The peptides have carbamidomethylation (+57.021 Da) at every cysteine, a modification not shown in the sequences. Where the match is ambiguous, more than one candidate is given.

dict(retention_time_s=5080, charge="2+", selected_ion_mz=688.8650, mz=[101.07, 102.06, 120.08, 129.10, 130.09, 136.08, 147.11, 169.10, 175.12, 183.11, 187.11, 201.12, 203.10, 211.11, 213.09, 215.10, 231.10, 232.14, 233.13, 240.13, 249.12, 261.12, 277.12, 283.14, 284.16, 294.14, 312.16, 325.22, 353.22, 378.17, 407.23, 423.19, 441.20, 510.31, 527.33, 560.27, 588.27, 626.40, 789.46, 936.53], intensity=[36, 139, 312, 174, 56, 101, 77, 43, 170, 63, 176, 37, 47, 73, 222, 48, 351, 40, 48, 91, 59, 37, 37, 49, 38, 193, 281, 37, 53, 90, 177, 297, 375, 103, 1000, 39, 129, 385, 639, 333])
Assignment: (-17.03)-QVTEFYVPAAIR 0.99
PTMs: cyclisation to pyroglutamate on the N-terminus
Calculated mass: 1375.7136 Da
Mass error: +1.3 ppm
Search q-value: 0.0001
Observed mass: 1375.715 Da
Residues the ladder does not order: Q1-V2, P8-I11
Fragment assignments:
175.12 → y1
527.33 → y5
626.40 → y6
789.46 → y7
936.53 → y8
211.11 → b2
312.16 → b3
441.20 → b4
588.27 → b5
510.31 → y5-17
294.14 → b3-18
423.19 → b4-18
183.11 → a2
284.16 → a3
560.27 → a5
169.10 → PA internal
201.12 → VT internal
203.10 → TE-28 internal
213.09 → TE-18 internal
231.10 → TE internal
240.13 → PAA internal
249.12 → EF-28 internal
277.12 → EF internal
353.22 → PAAI internal
378.17 → TEF internal
101.07 → immonium Q
102.06 → immonium E
120.08 → immonium F
136.08 → immonium Y

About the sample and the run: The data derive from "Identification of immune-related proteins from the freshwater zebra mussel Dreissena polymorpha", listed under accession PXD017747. Sample source (organism): Dreissena polymorpha. Digestion protease: trypsin. Note that the instrument was Q Exactive HF.